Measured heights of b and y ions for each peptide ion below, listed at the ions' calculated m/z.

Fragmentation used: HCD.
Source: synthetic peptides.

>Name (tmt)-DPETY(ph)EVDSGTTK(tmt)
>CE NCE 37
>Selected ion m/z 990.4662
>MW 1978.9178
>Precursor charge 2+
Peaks
345.20	100 "b1";
376.28	23 "y1";
477.32	11 "y2";
571.29	11 "b3";
578.37	5 "y3";
635.39	10 "y4";
672.34	5 "b4";
722.42	32 "y5";
818.37	3 "y12++";
837.45	13 "y6";
936.52	7 "y7";
1044.41	6 "b6";
1065.56	4 "y8";
1143.48	2 "b7";
1258.51	6 "b8";
1308.59	2 "y9";
1635.74	6 "y12"

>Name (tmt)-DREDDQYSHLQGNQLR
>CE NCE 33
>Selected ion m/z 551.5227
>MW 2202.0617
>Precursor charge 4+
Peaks
175.12	17 "y1";
373.19	22 "b4++";
414.74	11 "y7++";
430.70	33 "b5++";
459.21	50 "b9+++";
483.27	11 "y8++";
494.73	17 "b6++";
496.90	11 "b10+++";
526.78	6 "y9++";
539.59	22 "b11+++";
558.60	6 "b12+++";
576.26	22 "b7++";
587.33	83 "y5";
596.61	11 "b13+++";
619.78	94 "b8++";
639.30	11 "b14+++";
672.34	6 "y11++";
688.31	100 "b9++";
715.38	100 "y6";
729.86	11 "y12++";
744.85	11 "b10++";
828.47	33 "y7";
1238.55	6 "b8"

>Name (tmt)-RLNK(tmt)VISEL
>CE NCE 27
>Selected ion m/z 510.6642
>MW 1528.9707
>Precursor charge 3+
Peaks
132.10	50 "y1";
348.18	35 "y3";
485.83	25 "b4++";
535.37	40 "b5++";
591.91	95 "b6++";
635.42	20 "b7++";
699.95	100 "b8++"

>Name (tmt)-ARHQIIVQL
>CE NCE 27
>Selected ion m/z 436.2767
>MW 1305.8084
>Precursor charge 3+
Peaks
132.10	16 "y1";
260.16	2 "y2";
361.72	4 "b4++";
418.26	38 "b5++";
474.80	94 "b6++";
524.33	100 "b7++";
588.36	50 "b8++";
1047.66	1 "b7"

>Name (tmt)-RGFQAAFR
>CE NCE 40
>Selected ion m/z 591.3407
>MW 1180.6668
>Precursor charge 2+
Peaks
175.12	100 "y1";
322.19	8 "y2";
359.71	20 "b4++";
386.27	16 "b1";
393.22	5 "y3";
395.23	27 "b5++";
430.75	29 "b6++";
443.29	1 "b2";
464.26	7 "y4";
590.36	12 "b3";
592.32	5 "y5";
718.42	11 "b4";
739.39	7 "y6";
789.46	15 "b5";
796.41	46 "y7";
860.49	20 "b6"

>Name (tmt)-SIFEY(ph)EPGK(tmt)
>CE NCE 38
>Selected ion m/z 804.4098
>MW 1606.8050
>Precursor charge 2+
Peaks
317.20	55 "b1";
376.28	37 "y1";
430.29	44 "b2";
433.30	9 "y2";
530.35	100 "y3";
577.35	24 "b3";
659.39	12 "y4";
706.40	28 "b4";
902.42	9 "y5";
949.43	14 "b5";
1031.46	4 "y6";
1078.47	18 "b6";
1175.52	1 "b7";
1178.53	13 "y7";
1232.54	3 "b8";
1291.62	3 "y8"

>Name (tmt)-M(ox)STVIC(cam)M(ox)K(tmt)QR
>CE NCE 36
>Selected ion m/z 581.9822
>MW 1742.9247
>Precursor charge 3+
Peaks
175.12	100 "y1";
303.18	16 "y2";
330.72	21 "y3++";
377.21	16 "b1";
404.24	5 "y4++";
464.24	5 "b2";
484.25	5 "y5++";
540.80	5 "y6++";
565.29	29 "b3";
590.33	29 "y7++";
640.85	82 "y8++";
660.44	5 "y3";
664.35	61 "b4";
684.37	58 "y9++";
777.44	26 "b5";
785.41	5 "b9++";
937.47	5 "b6";
967.50	5 "y5";
1080.59	3 "y6"